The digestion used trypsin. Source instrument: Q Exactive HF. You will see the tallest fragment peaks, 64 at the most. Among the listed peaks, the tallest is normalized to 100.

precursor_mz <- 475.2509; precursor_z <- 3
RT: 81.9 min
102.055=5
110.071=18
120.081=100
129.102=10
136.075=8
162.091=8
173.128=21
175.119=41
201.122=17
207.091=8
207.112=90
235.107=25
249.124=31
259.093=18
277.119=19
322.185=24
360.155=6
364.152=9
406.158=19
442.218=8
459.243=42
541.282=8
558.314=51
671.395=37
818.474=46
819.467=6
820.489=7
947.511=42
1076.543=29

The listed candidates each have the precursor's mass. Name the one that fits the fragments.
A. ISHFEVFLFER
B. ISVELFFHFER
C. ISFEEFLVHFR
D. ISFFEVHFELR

The answer is C. How many b and y ions does each candidate match? 2 for A, 2 for B, 9 for C and 3 for D.

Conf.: near certain
Assigned peaks: 120.081 (immonium F) | 207.112 (internal SF-28) | 558.314 (y4) | 818.474 (y6) | 947.511 (y7) | 459.243 (y3) | 175.119 (y1) | 671.395 (y5) | 249.124 (internal FE-28) | 1076.543 (y8) | 235.107 (internal SF) | 322.185 (y2) | 173.128 (a2) | 406.158 (internal FEE) | 277.119 (internal FE) | 259.093 (internal EE) | 110.071 (immonium H) | 201.122 (b2) | 442.218 (y3-17) | 541.282 (y4-17) | 102.055 (immonium E)